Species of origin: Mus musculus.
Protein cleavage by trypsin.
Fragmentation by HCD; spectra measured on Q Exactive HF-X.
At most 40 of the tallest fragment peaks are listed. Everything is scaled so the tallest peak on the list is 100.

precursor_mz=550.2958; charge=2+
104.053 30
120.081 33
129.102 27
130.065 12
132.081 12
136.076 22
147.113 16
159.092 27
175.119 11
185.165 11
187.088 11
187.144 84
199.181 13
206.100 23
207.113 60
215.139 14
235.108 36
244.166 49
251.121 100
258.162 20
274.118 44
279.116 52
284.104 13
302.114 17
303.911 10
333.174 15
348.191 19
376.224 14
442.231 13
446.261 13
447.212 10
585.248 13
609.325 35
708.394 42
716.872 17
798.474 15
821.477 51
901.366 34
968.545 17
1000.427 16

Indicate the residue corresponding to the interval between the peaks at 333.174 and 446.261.
The gap comes to 113.087. The residue that fits is leucine or isoleucine (L/I), residue mass 113.084.

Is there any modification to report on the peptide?
No.

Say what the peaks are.
a2+ at 251.12, b2+ at 279.12, y7+ at 821.48, y6+ at 708.39, y5+ at 609.33, imm(F) at 120.08, imm(M) at 104.05, y1-H2O+ at 129.10, imm(Y) at 136.08, YLA internal at 348.19, y8+ at 968.55, y1+ at 147.11, y3+ at 333.17, IVY internal at 376.22, y4+ at 446.26

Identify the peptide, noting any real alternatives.
MFIVYLADK
Estimated probability: 99%
Next best: nothing close

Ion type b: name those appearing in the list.
b2.

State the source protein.
CAR-like soluble protein (Gm1123, Q1RME4), residues 321 to 329.

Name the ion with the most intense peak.
For m/z 251.121, the assignment is a2+: the first 2 residues (MF), charge 1+, minus CO.